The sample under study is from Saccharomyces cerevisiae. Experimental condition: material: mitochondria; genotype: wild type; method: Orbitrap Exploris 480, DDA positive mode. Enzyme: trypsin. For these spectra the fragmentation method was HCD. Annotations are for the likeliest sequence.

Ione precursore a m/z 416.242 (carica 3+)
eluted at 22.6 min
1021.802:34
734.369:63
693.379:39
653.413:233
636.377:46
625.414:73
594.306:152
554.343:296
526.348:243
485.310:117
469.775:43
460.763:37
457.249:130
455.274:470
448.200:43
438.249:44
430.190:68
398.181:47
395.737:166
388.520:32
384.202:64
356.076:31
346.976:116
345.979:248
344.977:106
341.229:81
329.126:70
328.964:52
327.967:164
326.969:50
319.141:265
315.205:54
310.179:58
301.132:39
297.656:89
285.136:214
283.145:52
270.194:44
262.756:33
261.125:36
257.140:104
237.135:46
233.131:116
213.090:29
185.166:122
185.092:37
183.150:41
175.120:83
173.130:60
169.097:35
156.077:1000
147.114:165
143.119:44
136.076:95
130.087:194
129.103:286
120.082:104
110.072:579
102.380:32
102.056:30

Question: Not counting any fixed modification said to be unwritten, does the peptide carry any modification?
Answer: No, there is none to report.

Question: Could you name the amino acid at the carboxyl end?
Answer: Lysine [K].

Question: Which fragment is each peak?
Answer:
| m/z | ion |
|---|---|
| 147.114 | y1 |
| 310.179 | y2 |
| 457.249 | y3 |
| 594.306 | y4 |
| 297.656 | y4^2 |
| 693.379 | y5 |
| 270.194 | b2 |
| 341.229 | b3 |
| 455.274 | b4 |
| 554.343 | b5 |
| 653.413 | b6 |
| 395.737 | b7^2 |
| 129.103 | y1-H2O |
| 130.087 | y1-NH3 |
| 438.249 | b4-NH3 |
| 636.377 | b6-NH3 |
| 460.763 | b8-NH3^2 |
| 526.348 | a5 |
| 625.414 | a6 |
| 237.135 | int. VH |
| 257.140 | int. HF-CO |
| 285.136 | int. HF |
| 384.202 | int. VHF |
| 448.200 | int. HFY |
| 110.072 | imm. H |
| 120.082 | imm. F |
| 136.076 | imm. Y |

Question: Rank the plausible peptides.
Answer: RIANVVHFYK (0.99)

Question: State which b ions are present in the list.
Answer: b2, b3, b4, b5, b6 and b7.

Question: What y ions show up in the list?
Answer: y1, y2, y3, y4 and y5.

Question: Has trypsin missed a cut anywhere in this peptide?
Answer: Cleavage was missed after R1, for a total of 1.

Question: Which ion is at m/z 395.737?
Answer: The peak at m/z 395.737 belongs to b7^2, i.e. the first 7 residues (RIANVVH), charge 2+.